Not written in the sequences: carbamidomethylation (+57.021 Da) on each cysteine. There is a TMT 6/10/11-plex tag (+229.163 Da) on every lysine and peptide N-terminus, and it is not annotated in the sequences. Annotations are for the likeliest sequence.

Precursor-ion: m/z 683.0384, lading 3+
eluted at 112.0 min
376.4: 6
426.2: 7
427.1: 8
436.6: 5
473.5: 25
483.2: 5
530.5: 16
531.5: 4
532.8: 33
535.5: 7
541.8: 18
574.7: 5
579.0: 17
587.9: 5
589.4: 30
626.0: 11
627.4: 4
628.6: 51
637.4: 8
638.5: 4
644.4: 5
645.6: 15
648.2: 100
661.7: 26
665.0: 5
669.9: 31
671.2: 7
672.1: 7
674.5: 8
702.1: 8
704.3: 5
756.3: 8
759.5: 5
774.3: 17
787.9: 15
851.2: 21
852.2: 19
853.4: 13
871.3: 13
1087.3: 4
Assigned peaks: 376.4 y1, 473.5 y2, 530.5 y3, 774.3 y5, 644.4 b4, 587.9 b9++, 637.4 b10++, 702.1 b11++, 787.9 b13++, 535.5 b8-H2O++, 579.0 b9-H2O++, 628.6 b10-H2O++, 645.6 y4 or y10++
Sequences that fit: {"DSVINLSESVEDGPK": "99%"}
PTMs: only the fixed ones
Theoretical neutral mass: 2046.0887 Da
Precursor error: +2.3 ppm
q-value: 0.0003
Protein match: Alpha-mannosidase 2 (MAN2A1, Q16706)
Taxon: Homo sapiens
Neutral mass: 2046.093 Da
Order taken from the database: D1-I4, N5-S9

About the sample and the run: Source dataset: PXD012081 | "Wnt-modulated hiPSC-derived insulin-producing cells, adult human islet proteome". Sampled organism(s): Homo sapiens. Sample conditions: run type: fraction series; material: hiPSC-derived pancreatic endocrine cells and adult pancreatic islets (mixed in TMT pool); extract: basic pH reversed-phase peptide fraction. Proteins were proteolysed with trypsin. Instrument: Orbitrap Fusion; fragmentation: CID. MS2 resolution: low (0.5 m/z tolerance).